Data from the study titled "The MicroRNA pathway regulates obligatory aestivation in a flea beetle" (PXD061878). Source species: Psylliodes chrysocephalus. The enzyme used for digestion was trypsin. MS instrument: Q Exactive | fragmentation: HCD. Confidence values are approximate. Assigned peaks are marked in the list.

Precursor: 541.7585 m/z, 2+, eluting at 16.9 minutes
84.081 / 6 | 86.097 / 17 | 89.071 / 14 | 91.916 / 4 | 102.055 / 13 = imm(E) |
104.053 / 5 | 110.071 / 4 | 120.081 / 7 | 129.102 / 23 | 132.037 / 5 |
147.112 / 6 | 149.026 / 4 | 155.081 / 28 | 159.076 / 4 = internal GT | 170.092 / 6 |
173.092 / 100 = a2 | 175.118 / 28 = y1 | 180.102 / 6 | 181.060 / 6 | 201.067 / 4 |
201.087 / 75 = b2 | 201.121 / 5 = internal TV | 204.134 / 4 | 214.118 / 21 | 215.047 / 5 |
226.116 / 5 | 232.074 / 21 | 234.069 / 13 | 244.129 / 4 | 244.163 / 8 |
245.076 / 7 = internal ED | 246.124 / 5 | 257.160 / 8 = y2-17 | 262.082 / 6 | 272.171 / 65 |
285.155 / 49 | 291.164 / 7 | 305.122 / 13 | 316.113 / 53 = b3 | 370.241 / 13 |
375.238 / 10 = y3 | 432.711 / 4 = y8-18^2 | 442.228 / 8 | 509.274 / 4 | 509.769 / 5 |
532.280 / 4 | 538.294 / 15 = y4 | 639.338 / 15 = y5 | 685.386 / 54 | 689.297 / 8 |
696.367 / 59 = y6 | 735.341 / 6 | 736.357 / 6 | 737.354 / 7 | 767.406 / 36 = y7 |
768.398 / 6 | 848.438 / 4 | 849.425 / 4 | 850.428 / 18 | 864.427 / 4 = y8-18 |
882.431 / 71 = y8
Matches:
1. AEDAGTYTVR (very strong, 99%)
PTMs: none
Formula: C45H71N13O18
Monoisotopic mass: 1081.5040 Da
Error: -1.4 ppm
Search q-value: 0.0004
Protein match: Titin (PSYICH_LOCUS13344, A0A9P0D1M7)
Position in protein: 797-806
Species: Psylliodes chrysocephalus
Precursor neutral mass: 1081.502 Da
Stretches of unproven order: A1-E2, T8-V9